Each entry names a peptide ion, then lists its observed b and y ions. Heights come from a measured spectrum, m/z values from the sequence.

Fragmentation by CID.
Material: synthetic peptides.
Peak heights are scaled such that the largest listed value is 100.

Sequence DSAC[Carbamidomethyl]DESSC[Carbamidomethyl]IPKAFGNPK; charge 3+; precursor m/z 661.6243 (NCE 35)
203.066[2] [b2]
208.119[1] [y4(2+)]
244.166[1] [y2]
274.103[2] [b3]
358.208[1] [y3]
381.219[1] [y7(2+)]
415.230[1] [y4]
429.745[20] [y8(2+)]
434.134[7] [b4]
486.287[5] [y9(2+)]
549.161[5] [b5]
562.298[2] [y5]
566.303[5] [y10(2+)]
609.819[21] [y11(2+)]
633.336[7] [y6]
653.335[35] [y12(2+)]
678.204[5] [b6]
717.856[35] [y13(2+)]
761.430[1] [y7]
765.236[2] [b7]
775.369[93] [y14(2+)]
784.821[1] [b14(2+)]
813.332[1] [b15(2+)]
852.268[2] [b8]
855.385[100] [y15(2+)]
858.483[2] [y8]
918.880[1] [b17(2+)]
934.419[1] [y17(2+)]
1012.298[1] [b9]
1125.382[2] [b10]
1131.598[1] [y10]
1222.435[1] [b11]

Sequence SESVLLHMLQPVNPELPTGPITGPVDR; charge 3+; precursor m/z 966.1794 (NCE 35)
290.146[2] [y2]
304.114[1] [b3]
379.214[1] [y7(2+)]
403.182[1] [b4]
427.740[2] [y8(2+)]
449.229[1] [b8(2+)]
456.251[3] [y9(2+)]
486.267[1] [y4]
516.266[1] [b5]
543.289[6] [y5]
555.301[15] [y11(2+)]
569.800[2] [b10(2+)]
611.843[3] [y12(2+)]
618.326[1] [b11(2+)]
629.350[2] [b6]
644.336[9] [y6]
667.860[4] [b12(2+)]
724.882[100] [b13(2+)]
724.891[100] [y14(2+)]
757.420[11] [y7]
766.409[3] [b7]
773.408[5] [b14(2+)]
781.912[12] [y15(2+)]
831.446[7] [y16(2+)]
837.930[8] [b15(2+)]
854.473[14] [y8]
879.973[73] [y17(2+)]
894.472[35] [b16(2+)]
897.450[6] [b8]
911.495[9] [y9]
944.002[20] [y18(2+)]
1000.544[5] [y19(2+)]
1010.534[11] [b9]
1012.542[5] [y10]
1022.033[5] [b19(2+)]
1066.064[5] [y20(2+)]
1070.559[2] [b20(2+)]
1109.595[67] [y11]
1134.594[4] [y21(2+)]
1138.593[43] [b10]
1191.136[3] [y22(2+)]
1222.679[9] [y12]
1235.645[3] [b11]
1247.678[1] [y23(2+)]
1254.662[3] [b24(2+)]
1297.212[2] [y24(2+)]
1304.196[2] [b25(2+)]
1334.714[12] [b12]
1405.250[3] [y26(2+)]
1448.757[23] [b13]
1448.774[23] [y14]
1545.809[1] [b14]
1562.817[2] [y15]
1661.886[1] [y16]
1674.852[2] [b15]
1758.938[1] [y17]
1787.936[7] [b16]
1986.036[1] [b18]

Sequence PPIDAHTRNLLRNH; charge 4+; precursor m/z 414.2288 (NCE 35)
156.077[2] [y1]
180.440[1] [y4(3+)]
195.113[1] [b2]
213.614[1] [y3(2+)]
256.149[1] [y6(3+)]
270.120[1] [y2]
270.156[1] [y4(2+)]
296.828[1] [b8(3+)]
308.182[1] [y7(3+)]
308.197[1] [b3]
316.164[1] [b6(2+)]
334.842[1] [b9(3+)]
341.865[1] [y8(3+)]
372.537[2] [b10(3+)]
383.720[1] [y6(2+)]
387.551[6] [y9(3+)]
410.231[1] [b11(3+)]
423.224[28] [b4]
426.221[2] [y3]
444.738[1] [b8(2+)]
449.573[2] [y11(3+)]
461.770[1] [y7(2+)]
462.265[3] [b12(3+)]
487.267[8] [y12(3+)]
494.261[3] [b5]
500.279[24] [b13(3+)]
501.759[1] [b9(2+)]
512.294[19] [y8(2+)]
519.618[100] [y13(3+)]
539.305[4] [y4]
558.301[2] [b10(2+)]
580.823[3] [y9(2+)]
616.342[4] [y10(2+)]
631.320[1] [b6]
652.389[1] [y5]
673.855[13] [y11(2+)]
692.894[1] [b12(2+)]
730.397[5] [y12(2+)]
732.367[1] [b7]
766.432[1] [y6]
888.469[1] [b8]

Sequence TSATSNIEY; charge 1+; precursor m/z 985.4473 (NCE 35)
311.124[2] [y2]
361.172[1] [b4]
424.208[2] [y3]
448.204[1] [b5]
538.251[7] [y4]
562.247[10] [b6]
625.283[6] [y5]
675.331[100] [b7]
726.330[12] [y6]
797.368[12] [y7]
804.373[64] [b8]
884.400[1] [y8]

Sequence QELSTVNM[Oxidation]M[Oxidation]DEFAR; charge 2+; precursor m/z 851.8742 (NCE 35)
246.156[1] [y2]
258.108[2] [b2]
371.193[7] [b3]
393.224[9] [y3]
458.225[2] [b4]
466.186[1] [y7(2+)]
522.267[10] [y4]
523.208[7] [y8(2+)]
559.272[1] [b5]
572.742[2] [y9(2+)]
623.266[27] [y10(2+)]
637.294[7] [y5]
658.341[8] [b6]
666.782[12] [y11(2+)]
723.324[17] [y12(2+)]
772.384[2] [b7]
784.329[11] [y6]
787.845[2] [y13(2+)]
919.419[1] [b8]
931.365[14] [y7]
1045.408[100] [y8]
1066.454[1] [b9]
1144.476[20] [y9]
1181.481[4] [b10]
1245.524[16] [y10]
1310.524[2] [b11]
1332.556[17] [y11]
1445.640[7] [y12]
1457.592[1] [b12]
1528.629[2] [b13]
1574.682[1] [y13]

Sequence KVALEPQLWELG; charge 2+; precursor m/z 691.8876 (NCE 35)
228.171[1] [b2]
299.208[1] [b3]
318.166[3] [y3]
412.292[19] [b4]
440.269[1] [b8(2+)]
504.245[6] [y4]
533.308[3] [b9(2+)]
541.334[55] [b5]
597.830[39] [b10(2+)]
617.329[8] [y5]
638.387[2] [b6]
654.372[100] [b11(2+)]
745.388[1] [y6]
766.446[5] [b7]
842.441[38] [y7]
879.530[18] [b8]
971.483[9] [y8]
1065.609[18] [b9]
1084.567[2] [y9]
1155.604[2] [y10]
1194.652[18] [b10]
1254.673[1] [y11]
1307.736[1] [b11]

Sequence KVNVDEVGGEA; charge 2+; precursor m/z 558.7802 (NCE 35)
219.098[7] [y2]
228.171[3] [b2]
276.119[4] [y3]
333.140[17] [y4]
342.214[4] [b3]
343.179[4] [b6(2+)]
421.224[2] [b8(2+)]
432.209[13] [y5]
441.282[32] [b4]
449.735[4] [b9(2+)]
514.256[100] [b10(2+)]
556.309[1] [b5]
676.278[22] [y7]
685.352[15] [b6]
775.347[4] [y8]
784.420[49] [b7]
841.441[13] [b8]
889.390[5] [y9]
898.463[22] [b9]
988.458[1] [y10]
1027.505[4] [b10]

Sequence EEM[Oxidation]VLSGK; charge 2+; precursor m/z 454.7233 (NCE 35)
147.113[3] [y1]
204.134[19] [y2]
252.163[1] [y5(2+)]
259.092[2] [b2]
291.166[100] [y3]
325.681[10] [y6(2+)]
390.202[27] [y7(2+)]
404.250[74] [y4]
406.128[2] [b3]
503.319[22] [y5]
505.196[2] [b4]
618.280[2] [b5]
650.354[7] [y6]
705.312[1] [b6]
762.334[3] [b7]
779.397[3] [y7]

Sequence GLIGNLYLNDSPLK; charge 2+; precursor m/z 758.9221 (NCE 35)
260.197[2] [y2]
284.197[4] [b3]
341.218[3] [b4]
357.250[34] [y3]
444.282[25] [y4]
455.261[6] [b5]
475.253[1] [y8(2+)]
559.309[17] [y5]
568.345[15] [b6]
588.817[1] [y10(2+)]
617.327[7] [y11(2+)]
673.352[80] [y6]
673.869[80] [y12(2+)]
730.411[3] [y13(2+)]
731.409[22] [b7]
786.436[58] [y7]
844.493[10] [b8]
949.499[100] [y8]
958.536[5] [b9]
1062.583[22] [y9]
1073.563[15] [b10]
1160.595[26] [b11]
1176.626[15] [y10]
1233.647[33] [y11]
1257.647[1] [b12]
1346.731[2] [y12]
1370.731[11] [b13]
1459.816[1] [y13]

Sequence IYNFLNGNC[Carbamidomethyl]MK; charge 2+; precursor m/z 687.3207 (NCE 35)
277.155[17] [b2]
278.153[1] [y2]
305.128[1] [y5(2+)]
362.149[1] [y6(2+)]
391.198[1] [b3]
492.225[1] [y8(2+)]
538.266[2] [b4]
549.247[2] [y9(2+)]
552.227[8] [y4]
609.248[1] [y5]
651.350[3] [b5]
723.291[1] [y6]
765.393[1] [b6]
822.414[1] [b7]
836.375[1] [y7]
936.457[1] [b8]
983.444[7] [y8]
1096.488[3] [b9]
1097.487[100] [y9]
1227.529[1] [b10]